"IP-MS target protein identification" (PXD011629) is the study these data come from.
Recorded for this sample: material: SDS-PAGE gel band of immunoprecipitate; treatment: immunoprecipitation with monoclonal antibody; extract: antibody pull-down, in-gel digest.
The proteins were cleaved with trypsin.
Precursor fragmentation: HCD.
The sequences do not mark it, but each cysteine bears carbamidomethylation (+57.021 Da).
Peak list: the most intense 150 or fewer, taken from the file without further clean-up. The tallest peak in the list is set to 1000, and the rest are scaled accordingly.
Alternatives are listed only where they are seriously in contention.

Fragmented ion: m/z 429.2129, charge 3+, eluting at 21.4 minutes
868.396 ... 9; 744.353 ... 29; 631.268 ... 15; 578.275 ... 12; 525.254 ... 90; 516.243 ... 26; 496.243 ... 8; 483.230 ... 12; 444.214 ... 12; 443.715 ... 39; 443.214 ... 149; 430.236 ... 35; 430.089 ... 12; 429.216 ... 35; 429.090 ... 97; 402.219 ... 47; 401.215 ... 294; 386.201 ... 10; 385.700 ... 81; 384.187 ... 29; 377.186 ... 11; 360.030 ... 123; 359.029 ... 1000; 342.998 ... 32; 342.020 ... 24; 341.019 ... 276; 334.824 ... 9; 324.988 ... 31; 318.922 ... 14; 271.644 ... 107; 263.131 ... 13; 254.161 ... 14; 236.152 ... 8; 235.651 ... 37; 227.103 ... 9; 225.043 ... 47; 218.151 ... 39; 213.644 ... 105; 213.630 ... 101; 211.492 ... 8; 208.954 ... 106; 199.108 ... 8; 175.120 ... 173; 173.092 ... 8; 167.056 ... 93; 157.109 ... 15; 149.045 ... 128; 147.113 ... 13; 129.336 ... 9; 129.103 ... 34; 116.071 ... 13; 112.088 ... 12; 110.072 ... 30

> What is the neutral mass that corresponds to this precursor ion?
Take the m/z, subtract 1.00728, multiply what remains by 3, and you get 1284.617 Da.

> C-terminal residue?
R (arginine).

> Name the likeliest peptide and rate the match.
RRNDLDDPER
Reliability: 0.99

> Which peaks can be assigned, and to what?
112.09 (R-NH3 immonium), 157.11 (b2++), 175.12 (y1), 263.13 (b4-NH3++), 271.64 (b4++), 377.19 (b6-NH3++), 384.19 (y3-NH3), 385.70 (b6++), 386.20 (b6++ isotope), 401.22 (y3), 402.22 (y3 isotope), 429.22 (precursor+++), 443.21 (b7++), 443.72 (b7++ isotope), 444.21 (b7++ 2nd isotope), 483.23 (b8-NH3++), 516.24 (y4), 525.25 (b4-NH3), 631.27 (y5), 744.35 (y6), 868.40 (b7-NH3)

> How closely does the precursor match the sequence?
The mass error is -0.2 ppm, as the calculated m/z is 429.2130.